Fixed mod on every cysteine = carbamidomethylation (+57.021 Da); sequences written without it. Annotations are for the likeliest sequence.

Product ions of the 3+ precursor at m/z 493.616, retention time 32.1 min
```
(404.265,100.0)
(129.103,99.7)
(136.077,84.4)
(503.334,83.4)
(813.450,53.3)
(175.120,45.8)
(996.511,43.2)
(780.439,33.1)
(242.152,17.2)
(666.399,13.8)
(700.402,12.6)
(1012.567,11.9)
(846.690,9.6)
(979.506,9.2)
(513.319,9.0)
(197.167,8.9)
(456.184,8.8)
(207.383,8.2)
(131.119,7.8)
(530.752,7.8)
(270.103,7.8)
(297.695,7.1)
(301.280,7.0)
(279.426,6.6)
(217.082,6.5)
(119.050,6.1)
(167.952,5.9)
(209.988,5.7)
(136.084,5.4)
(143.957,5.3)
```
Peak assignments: 404.265 [y3], 136.077 [imm(Y)], 503.334 [y4], 813.450 [b7], 175.120 [y1], 996.511 [y8], 780.439 [y6], 242.152 [int(LQ)], 666.399 [y5], 217.082 [int(SE)]
ID: KLLQSENYVTKR (prob. 99%)
Chemical formula: C65H111N19O20 | Monoisotopic mass: 1477.8253 Da | Intensity explained: 66% | Backbone bonds with an ion: 6 of 11 | Taxon: Homo sapiens | Precursor neutral mass: 1477.826 Da

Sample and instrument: Sample source (organism): Homo sapiens. The spectra were recorded with HCD fragmentation.